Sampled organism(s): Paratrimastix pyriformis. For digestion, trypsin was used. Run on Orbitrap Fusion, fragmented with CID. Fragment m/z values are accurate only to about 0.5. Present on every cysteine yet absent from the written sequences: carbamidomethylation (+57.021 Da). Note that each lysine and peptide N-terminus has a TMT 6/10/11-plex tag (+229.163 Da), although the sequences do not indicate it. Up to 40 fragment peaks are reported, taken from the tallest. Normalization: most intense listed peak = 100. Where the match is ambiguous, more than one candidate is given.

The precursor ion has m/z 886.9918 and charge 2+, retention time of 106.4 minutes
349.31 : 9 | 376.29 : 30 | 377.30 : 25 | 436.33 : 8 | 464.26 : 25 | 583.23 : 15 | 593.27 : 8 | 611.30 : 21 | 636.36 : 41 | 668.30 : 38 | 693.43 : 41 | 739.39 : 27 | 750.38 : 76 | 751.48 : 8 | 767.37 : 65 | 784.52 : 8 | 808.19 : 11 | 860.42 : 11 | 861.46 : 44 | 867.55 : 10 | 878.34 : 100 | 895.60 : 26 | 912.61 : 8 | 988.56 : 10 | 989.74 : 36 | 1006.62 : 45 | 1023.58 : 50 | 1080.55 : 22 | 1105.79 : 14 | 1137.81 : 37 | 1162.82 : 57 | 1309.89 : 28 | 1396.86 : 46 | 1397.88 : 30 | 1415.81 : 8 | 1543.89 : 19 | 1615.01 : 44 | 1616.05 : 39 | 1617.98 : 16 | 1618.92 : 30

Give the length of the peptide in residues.
12 residues.

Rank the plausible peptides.
FSFGVQQGGPYK [99%]

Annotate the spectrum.
750.38 → y5
767.37 → b5
1162.82 → y9
1023.58 → b7
1396.86 → y11
1006.62 → y7
636.36 → y3
693.43 → y4
668.30 → b4
1137.81 → b9
376.29 → y1
1397.88 → y11 iso1
1309.89 → y10
739.39 → a5
895.60 → b6
464.26 → b2
1080.55 → b8
611.30 → b3
583.23 → a3
1105.79 → y8
860.42 → y6-H2O
988.56 → y7-H2O
867.55 → a6
349.31 → a1
436.33 → a2
751.48 → y5 iso1
593.27 → b3-H2O

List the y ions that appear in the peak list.
y1, y3, y4, y5, y7, y8, y9, y10 and y11.

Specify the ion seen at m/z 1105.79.
The ion observed at m/z 1105.79 is y8. It represents the last 8 residues (VQQGGPYK), charge 1+.

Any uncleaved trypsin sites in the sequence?
None present.